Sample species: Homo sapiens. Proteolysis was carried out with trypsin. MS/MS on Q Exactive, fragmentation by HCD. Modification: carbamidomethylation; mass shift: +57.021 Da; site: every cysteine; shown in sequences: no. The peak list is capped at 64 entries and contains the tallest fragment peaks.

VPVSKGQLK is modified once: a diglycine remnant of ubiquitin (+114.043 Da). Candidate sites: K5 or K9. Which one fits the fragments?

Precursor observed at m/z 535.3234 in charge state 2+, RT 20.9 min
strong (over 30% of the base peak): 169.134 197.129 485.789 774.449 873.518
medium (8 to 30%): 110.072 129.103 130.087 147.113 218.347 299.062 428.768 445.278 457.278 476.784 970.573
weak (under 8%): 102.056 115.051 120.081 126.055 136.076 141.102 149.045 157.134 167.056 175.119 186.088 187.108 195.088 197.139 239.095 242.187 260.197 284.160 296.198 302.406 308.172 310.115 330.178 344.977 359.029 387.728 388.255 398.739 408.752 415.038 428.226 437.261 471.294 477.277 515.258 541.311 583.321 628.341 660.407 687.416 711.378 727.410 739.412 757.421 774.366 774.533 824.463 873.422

ion(s): y1 at 147.113, y2 at 260.197 and y4 at 445.278 | fits: K5 | does not fit: K9. Site assignment: K5 (VPVSK(gg)GQLK).

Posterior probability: 99%
Interpreted peaks:
129.10 → y1-H2O
130.09 → y1-NH3
147.11 → y1
169.13 → a2
186.09 → int. GQ
187.11 → int. VS
197.13 → b2
242.19 → y2-H2O
260.20 → y2
284.16 → int. PVS
296.20 → b3
330.18 → int. SK(gg)
387.73 → y6²⁺
388.26 → y3
428.23 → int. K(gg)GQ
437.26 → y7²⁺
445.28 → y4
476.78 → y8-H2O²⁺
477.28 → y8-NH3²⁺
485.79 → y8²⁺
515.26 → int. SK(gg)GQ
541.31 → int. K(gg)GQL
583.32 → int. PVSK(gg)G
687.42 → y5
711.38 → int. PVSK(gg)GQ
757.42 → y6-NH3
774.45 → y6
873.52 → y7
970.57 → y8